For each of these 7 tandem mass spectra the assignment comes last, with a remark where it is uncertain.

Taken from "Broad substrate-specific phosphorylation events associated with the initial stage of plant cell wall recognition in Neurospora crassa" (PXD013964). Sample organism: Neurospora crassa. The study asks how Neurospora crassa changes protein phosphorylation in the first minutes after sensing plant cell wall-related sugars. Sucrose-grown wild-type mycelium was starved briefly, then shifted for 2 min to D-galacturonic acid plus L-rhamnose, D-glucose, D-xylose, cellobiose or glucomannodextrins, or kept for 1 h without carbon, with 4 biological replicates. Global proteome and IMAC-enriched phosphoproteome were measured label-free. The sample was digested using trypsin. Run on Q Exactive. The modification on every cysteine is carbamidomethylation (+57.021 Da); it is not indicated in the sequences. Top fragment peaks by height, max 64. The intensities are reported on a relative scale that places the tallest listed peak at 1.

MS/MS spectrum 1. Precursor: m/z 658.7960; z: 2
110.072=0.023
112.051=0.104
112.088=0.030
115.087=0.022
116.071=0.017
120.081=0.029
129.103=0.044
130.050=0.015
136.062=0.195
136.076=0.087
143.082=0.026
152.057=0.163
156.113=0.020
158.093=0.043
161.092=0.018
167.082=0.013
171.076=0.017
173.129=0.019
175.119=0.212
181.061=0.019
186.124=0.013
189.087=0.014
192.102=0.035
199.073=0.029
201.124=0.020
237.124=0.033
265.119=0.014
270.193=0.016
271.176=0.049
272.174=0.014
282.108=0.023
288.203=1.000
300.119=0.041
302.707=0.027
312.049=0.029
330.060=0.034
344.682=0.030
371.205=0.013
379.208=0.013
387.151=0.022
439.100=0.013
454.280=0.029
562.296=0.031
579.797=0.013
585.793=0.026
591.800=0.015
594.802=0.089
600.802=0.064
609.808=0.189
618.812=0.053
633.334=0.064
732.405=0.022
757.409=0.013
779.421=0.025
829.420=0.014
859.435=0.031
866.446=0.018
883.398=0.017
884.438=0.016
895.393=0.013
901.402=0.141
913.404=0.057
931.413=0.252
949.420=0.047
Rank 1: [+42.0106]-SSTSSS[+79.9663]RVDLR (0.35); alternatively [+42.0106]-SSTSS[+79.9663]SRVDLR (0.15); alternatively [+42.0106]-SS[+79.9663]TSSSRVDLR (0.10); alternatively [+42.0106]-SST[+79.9663]SSSRVDLR (0.10); alternatively other (0.30)
Positional isomers that this scan does not fully resolve.
Precursor neutral mass: 1315.577 Da
Ions assigned, assuming the first: 112.09 = Imm-R-NH3; 130.05 = b1+; 158.09 = y1-NH3+; 175.12 = y1+; 189.09 = a2+; 199.07 = b2-H2O+; 270.19 = y2-H2O+; 271.18 = y2-NH3+; 288.20 = y2+; 300.12 = b3-H2O+; 371.21 = internal RVD; 387.15 = b4-H2O+; 609.81 = precursor-H3PO4++; 895.39 = y7-NH3+; 931.41 = b9-H3PO4+

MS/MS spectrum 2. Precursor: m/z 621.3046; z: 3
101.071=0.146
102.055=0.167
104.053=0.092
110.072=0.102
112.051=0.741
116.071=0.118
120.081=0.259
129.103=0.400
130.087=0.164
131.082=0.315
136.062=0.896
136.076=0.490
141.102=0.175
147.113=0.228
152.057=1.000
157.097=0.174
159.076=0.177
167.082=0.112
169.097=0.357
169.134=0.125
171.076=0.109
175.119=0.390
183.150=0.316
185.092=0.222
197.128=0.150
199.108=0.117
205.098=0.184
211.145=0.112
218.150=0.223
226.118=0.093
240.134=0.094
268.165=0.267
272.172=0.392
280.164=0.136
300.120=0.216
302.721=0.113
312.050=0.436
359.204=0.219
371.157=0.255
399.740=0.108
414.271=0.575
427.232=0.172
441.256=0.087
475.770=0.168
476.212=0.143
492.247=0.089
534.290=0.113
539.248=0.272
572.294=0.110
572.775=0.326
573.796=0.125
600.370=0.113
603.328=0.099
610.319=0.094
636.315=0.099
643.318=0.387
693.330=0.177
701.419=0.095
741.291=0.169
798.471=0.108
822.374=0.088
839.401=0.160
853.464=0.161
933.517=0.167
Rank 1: SAPSDAPAVST[+79.9663]PTSVPVAK (0.45); alternatively SAPSDAPAVS[+79.9663]TPTSVPVAK (0.45); alternatively other (0.10)
Positional isomers that this scan does not fully resolve.
Protein match: Uncharacterized protein (NCU03035, Q7SDH3); Position in protein: 287-305; Precursor neutral mass: 1860.892 Da
Ions assigned, assuming the first: 129.10 = y1-H2O+; 130.09 = y1-NH3+; 131.08 = a2+; 147.11 = y1+; 159.08 = b2+; 218.15 = y2+; 399.74 = y8++; 414.27 = y4+; 441.26 = y9-H3PO4++; 600.37 = y6+; 701.42 = y7+; 798.47 = y8+

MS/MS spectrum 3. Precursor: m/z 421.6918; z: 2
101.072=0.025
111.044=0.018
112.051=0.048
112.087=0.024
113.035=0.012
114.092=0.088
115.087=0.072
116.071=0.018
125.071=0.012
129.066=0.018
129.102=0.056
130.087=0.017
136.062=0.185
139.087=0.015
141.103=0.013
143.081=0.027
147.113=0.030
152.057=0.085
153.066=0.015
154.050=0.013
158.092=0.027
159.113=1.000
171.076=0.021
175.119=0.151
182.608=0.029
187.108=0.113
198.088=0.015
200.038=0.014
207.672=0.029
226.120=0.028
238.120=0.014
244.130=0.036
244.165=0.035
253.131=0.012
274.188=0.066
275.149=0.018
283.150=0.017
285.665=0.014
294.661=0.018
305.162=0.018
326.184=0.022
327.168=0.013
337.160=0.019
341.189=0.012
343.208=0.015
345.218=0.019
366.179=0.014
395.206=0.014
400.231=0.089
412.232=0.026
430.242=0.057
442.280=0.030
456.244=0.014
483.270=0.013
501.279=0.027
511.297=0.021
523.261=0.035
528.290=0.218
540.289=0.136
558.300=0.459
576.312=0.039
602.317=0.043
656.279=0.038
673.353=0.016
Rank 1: SVGASS[+79.9663]VR (0.75); alternatively SVGAS[+79.9663]SVR (0.20)
Positional isomers that this scan does not fully resolve.
Protein match: Transmembrane protein (NCU03263, Q7SEG5); Position in protein: 1326-1333; Precursor neutral mass: 841.369 Da
Ions assigned, assuming the first: 101.07 = internal GA-CO; 112.09 = Imm-R-NH3; 129.07 = internal GA; 158.09 = y1-NH3+; 159.11 = a2+; 175.12 = y1+; 187.11 = b2+; 226.12 = b3-H2O+; 244.13 = b3+; 274.19 = y2+; 343.21 = y3-H3PO4+; 430.24 = y4-H3PO4+; 501.28 = y5-H3PO4+; 558.30 = y6-H3PO4+; 656.28 = y6+

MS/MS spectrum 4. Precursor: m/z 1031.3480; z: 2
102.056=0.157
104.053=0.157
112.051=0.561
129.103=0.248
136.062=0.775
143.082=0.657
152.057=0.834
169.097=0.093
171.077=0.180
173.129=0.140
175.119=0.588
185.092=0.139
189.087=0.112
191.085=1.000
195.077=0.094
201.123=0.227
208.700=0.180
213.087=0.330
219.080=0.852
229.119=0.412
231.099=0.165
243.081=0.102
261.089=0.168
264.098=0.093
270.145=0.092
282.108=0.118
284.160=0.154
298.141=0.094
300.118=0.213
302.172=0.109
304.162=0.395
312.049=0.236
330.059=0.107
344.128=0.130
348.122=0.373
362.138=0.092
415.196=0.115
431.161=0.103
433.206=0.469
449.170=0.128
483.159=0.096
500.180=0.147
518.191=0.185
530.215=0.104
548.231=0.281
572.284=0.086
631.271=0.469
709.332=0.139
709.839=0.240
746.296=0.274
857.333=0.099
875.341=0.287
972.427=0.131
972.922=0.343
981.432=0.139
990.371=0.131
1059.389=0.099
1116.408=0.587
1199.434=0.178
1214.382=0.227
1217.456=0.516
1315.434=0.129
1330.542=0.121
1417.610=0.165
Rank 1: SMETSLTGS[+79.9663]DEDT[+79.9663]DEER (0.80); alternatively SMETSLT[+79.9663]GSDEDT[+79.9663]DEER (0.20)
Positional isomers that this scan does not fully resolve.
Protein match: CBM21 domain-containing protein (NCU08779, U9W3Q8); Position in protein: 227-243; Precursor neutral mass: 2060.681 Da
Ions assigned, assuming the first: 102.06 = Imm-E; 104.05 = Imm-M; 175.12 = y1+; 191.09 = a2+; 219.08 = b2+; 284.16 = internal TSL-H2O; 302.17 = internal TSL; 304.16 = y2+; 344.13 = internal MET-H2O; 348.12 = b3+; 362.14 = internal MET; 415.20 = y3-H2O+; 431.16 = b4-H2O+; 433.21 = y3+; 449.17 = b4+; 518.19 = b5-H2O+; 530.22 = y4-H2O+; 548.23 = y4+; 631.27 = b6-H2O+; 746.30 = y6-H3PO4+; 875.34 = y7-H3PO4+; 990.37 = y8-H3PO4+; 1214.38 = y10-H3PO4+; 1315.43 = b12-H2O+

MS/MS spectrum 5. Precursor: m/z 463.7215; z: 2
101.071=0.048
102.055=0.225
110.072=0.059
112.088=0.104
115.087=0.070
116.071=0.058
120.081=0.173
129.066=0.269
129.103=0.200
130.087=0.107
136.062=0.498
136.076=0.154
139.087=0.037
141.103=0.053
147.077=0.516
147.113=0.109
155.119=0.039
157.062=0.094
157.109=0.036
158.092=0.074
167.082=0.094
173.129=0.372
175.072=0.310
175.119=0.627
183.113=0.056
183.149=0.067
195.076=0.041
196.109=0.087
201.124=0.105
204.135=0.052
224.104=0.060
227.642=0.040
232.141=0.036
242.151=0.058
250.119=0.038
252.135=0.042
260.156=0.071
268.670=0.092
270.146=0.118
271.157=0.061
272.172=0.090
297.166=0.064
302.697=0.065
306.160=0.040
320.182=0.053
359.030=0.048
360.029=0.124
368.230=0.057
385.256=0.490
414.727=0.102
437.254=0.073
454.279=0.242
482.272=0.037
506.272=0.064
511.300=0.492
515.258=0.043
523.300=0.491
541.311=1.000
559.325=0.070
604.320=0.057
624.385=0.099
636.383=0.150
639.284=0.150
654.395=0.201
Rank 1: SSISS[+79.9663]PIR (0.98)
Precursor mass error: +1.5 ppm; Protein match: Phosphatidylinositol:UDP-GlcNAc transferase PIG-C (NCU02137, Q7SE39); Position in protein: 324-331; Precursor neutral mass: 925.428 Da; Order not shown by the fragments: S4-S5, P6-I7
Ions assigned: 112.09 = Imm-R-NH3; 147.08 = a2+; 157.06 = b2-H2O+; 157.11 = y1-H2O+; 158.09 = y1-NH3+; 173.13 = internal SI-CO; 175.07 = b2+; 175.12 = y1+; 183.11 = internal SI-H2O; 201.12 = internal SI; 227.64 = y4-H3PO4++; 260.16 = a3+; 270.15 = b3-H2O+; 271.16 = y5-H3PO4++; 368.23 = y3-NH3+; 385.26 = y3+; 414.73 = precursor-H3PO4++; 454.28 = y4-H3PO4+; 541.31 = y5-H3PO4+; 639.28 = y5+; 654.40 = y6-H3PO4+

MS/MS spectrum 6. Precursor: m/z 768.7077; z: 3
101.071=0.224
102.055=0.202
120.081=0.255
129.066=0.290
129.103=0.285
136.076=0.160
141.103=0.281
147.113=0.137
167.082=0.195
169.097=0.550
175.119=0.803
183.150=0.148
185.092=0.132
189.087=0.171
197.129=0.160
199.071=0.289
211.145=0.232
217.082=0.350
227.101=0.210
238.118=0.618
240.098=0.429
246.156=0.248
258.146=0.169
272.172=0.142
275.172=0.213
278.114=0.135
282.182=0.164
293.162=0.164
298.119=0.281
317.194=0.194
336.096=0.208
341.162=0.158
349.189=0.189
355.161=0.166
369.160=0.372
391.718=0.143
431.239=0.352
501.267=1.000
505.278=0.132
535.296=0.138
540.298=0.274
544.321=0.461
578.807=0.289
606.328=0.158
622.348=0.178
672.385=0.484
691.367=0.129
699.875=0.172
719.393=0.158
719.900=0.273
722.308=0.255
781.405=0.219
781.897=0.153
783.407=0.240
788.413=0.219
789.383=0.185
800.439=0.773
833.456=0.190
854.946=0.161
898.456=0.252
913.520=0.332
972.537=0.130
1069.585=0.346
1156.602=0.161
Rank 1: [+42.0106]-SSPVKT[+79.9663]PPMSEQIQQLNAAR (0.80); alternatively [+42.0106]-SSPVKTPPMS[+79.9663]EQIQQLNAAR (0.10); alternatively [+42.0106]-SS[+79.9663]PVKTPPMSEQIQQLNAAR (0.05)
Positional isomers that this scan does not fully resolve.
Protein match: Symplekin/Pta1 N-terminal domain-containing protein (NCU09128, V5IPN5); Position in protein: 2-21; Precursor neutral mass: 2303.101 Da
Ions assigned, assuming the first: 101.07 = Imm-Q; 102.06 = a1+; 175.12 = y1+; 189.09 = a2+; 199.07 = b2-H2O+; 217.08 = b2+; 246.16 = y2+; 317.19 = y3+; 431.24 = y4+; 544.32 = y5+; 672.39 = y6+; 722.31 = b6+; 783.41 = y7-NH3+; 800.44 = y7+; 913.52 = y8+

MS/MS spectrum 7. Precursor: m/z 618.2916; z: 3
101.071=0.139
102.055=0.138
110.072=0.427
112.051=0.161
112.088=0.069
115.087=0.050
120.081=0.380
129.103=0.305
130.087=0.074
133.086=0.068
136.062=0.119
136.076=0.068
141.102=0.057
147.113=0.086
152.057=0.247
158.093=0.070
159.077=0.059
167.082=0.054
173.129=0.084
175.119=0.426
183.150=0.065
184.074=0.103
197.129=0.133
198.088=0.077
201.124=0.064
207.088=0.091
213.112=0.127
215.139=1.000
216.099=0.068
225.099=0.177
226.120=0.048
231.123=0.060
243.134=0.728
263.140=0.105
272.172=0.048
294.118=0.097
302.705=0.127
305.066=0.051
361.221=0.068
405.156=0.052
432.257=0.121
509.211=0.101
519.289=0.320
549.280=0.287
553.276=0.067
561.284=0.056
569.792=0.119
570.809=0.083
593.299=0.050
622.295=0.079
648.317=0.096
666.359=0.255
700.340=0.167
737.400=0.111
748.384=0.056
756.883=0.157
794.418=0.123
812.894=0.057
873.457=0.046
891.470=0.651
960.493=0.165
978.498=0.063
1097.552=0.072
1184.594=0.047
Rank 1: IELSQSHS[+79.9663]PGAFSASVR (0.98)
Precursor mass error: +0.7 ppm; Protein match: Nucleoporin Nup159/Nup146 N-terminal domain-containing protein (NCU08604, Q7SDF8); Position in protein: 1418-1434; Precursor neutral mass: 1851.853 Da; Order not shown by the fragments: I1-E2, L3-S8, S15-V16
Ions assigned: 101.07 = Imm-Q; 102.06 = Imm-E; 110.07 = Imm-H; 112.09 = Imm-R-NH3; 120.08 = Imm-F; 158.09 = y1-NH3+; 159.08 = internal SA; 173.13 = internal LS-CO; 175.12 = y1+; 198.09 = internal SQ-H2O; 201.12 = internal LS; 207.09 = internal SH-H2O; 215.14 = a2+; 216.10 = internal SQ; 225.10 = internal SH; 226.12 = internal PGA; 243.13 = b2+; 305.07 = internal HS[+79.9663]; 361.22 = y3+; 432.26 = y4+; 519.29 = y5+; 549.28 = y11-H3PO4++; 666.36 = y6+; 700.34 = y14-H3PO4++; 737.40 = y7+; 756.88 = y15-H3PO4++; 794.42 = y8+; 873.46 = y9-H2O+; 891.47 = y9+; 960.49 = y10-H3PO4+; 1097.55 = y11-H3PO4+